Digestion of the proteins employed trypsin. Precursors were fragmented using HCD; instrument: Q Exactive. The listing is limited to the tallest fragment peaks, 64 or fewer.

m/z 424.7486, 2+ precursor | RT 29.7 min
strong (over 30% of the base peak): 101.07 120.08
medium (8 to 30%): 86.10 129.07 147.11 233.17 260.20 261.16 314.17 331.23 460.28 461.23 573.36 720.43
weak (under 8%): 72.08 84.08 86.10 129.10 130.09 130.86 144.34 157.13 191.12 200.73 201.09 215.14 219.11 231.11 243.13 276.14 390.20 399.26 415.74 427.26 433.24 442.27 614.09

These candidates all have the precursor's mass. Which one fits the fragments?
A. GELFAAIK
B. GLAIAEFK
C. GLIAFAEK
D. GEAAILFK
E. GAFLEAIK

The answer is GAFLEAIK, option E. Matched b and y ions: 3 for A, 1 for B, 1 for C, 1 for D and 8 for E.

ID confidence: near certain
Annotated peaks: 147.11 y1 | 260.20 y2 | 331.23 y3 | 460.28 y4 | 573.36 y5 | 720.43 y6 | 129.07 b2 | 276.14 b3 | 129.10 y1-H2O | 130.09 y1-NH3 | 442.27 y4-H2O | 101.07 a2 | 415.74 p-H2O^2 | 191.12 internal AF-CO | 201.09 internal EA | 215.14 internal LE-CO | 219.11 internal AF | 233.17 internal FL-CO | 243.13 internal LE | 261.16 internal FL | 314.17 internal LEA | 390.20 internal FLE | 427.26 internal LEAI | 84.08 immonium K-NH3 | 86.10 immonium L/I | 120.08 immonium F